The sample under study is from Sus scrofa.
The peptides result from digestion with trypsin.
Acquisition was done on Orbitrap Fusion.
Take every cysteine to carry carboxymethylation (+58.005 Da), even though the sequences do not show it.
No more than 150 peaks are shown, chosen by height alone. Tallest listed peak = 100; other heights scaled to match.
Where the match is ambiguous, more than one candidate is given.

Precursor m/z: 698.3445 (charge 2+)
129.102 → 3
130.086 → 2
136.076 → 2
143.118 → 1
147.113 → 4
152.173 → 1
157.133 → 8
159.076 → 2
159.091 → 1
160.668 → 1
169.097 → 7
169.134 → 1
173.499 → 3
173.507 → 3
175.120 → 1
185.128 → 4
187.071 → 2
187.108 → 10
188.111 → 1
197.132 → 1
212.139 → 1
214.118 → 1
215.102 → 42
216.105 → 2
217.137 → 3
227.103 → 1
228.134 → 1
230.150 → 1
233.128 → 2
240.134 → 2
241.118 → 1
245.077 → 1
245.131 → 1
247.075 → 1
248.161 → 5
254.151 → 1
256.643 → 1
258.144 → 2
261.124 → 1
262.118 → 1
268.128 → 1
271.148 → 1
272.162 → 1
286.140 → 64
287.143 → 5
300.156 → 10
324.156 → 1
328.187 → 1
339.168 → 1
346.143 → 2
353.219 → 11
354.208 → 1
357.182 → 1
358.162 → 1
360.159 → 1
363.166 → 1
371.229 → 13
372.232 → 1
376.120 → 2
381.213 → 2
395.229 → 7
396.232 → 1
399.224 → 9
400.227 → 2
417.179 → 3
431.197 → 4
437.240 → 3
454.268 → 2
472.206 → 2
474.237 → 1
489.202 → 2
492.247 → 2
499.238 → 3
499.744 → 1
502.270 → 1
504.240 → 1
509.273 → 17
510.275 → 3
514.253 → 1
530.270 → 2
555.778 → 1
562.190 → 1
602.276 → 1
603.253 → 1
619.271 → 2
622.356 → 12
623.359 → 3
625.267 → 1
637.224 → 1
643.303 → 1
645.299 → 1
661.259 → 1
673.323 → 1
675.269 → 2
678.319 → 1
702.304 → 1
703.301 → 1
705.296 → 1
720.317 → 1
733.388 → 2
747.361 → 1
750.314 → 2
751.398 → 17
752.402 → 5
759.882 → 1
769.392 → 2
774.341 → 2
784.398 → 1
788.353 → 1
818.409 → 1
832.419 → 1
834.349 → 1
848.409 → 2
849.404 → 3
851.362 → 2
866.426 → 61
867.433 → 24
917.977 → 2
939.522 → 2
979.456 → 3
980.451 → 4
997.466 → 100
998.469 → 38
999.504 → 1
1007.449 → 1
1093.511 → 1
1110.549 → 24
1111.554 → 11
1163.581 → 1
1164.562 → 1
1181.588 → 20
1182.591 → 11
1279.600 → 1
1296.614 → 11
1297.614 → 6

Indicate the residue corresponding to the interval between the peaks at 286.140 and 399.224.
Observed difference: 113.084. Matching residue: leucine or isoleucine (L/I). Residue mass: 113.084.

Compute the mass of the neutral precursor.
Result 1394.674 Da; calc: (m/z − 1.00728) × 2.

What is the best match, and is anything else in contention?
VDALMDEINFTK [99%]

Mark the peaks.
y8	997.47
b3	286.14
y7	866.43
b2	215.10
y8 isotope	998.47
y7 isotope	867.43
y9	1110.55
y10	1181.59
y4	509.27
y6	751.40
a4	371.23
y5	622.36
y11	1296.61
y9 isotope	1111.55
y10 isotope	1182.59
DAL internal	300.16
a2	187.11
b4	399.22
AL-CO internal	157.13
y3	395.23
y11 isotope	1297.61
y2	248.16
b3 isotope	287.14
y6 isotope	752.40
DALM internal	431.20
y1	147.11
AL internal	185.13
y4 isotope	510.28
y1-H2O	129.10
LM-CO internal	217.14
y5 isotope	623.36
y7-NH3	849.40
y8-H2O	979.46
y8++	499.24
b2 isotope	216.11
DEIN internal	472.21
MDE internal	376.12
y7-H2O	848.41
y4-NH3	492.25
a3	258.14
y6-H2O	733.39
LMDE internal	489.20
y1-NH3	130.09
DA internal	187.07
b5	530.27
DA-CO internal	159.08
b7	774.34
b4 isotope	400.23
b4-H2O	381.21
DEI internal	358.16
y2-H2O	230.15
b3-H2O	268.13
a4 isotope	372.23
IN internal	228.13
LM internal	245.13
y10-H2O	1163.58
NF internal	262.12
NFT internal	363.17
y10-NH3	1164.56
LMD internal	360.16
DE internal	245.08
y9++	555.78
y3 isotope	396.23
MD internal	247.08
y8++ isotope	499.74
a5	502.27
a2 isotope	188.11

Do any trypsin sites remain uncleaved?
None.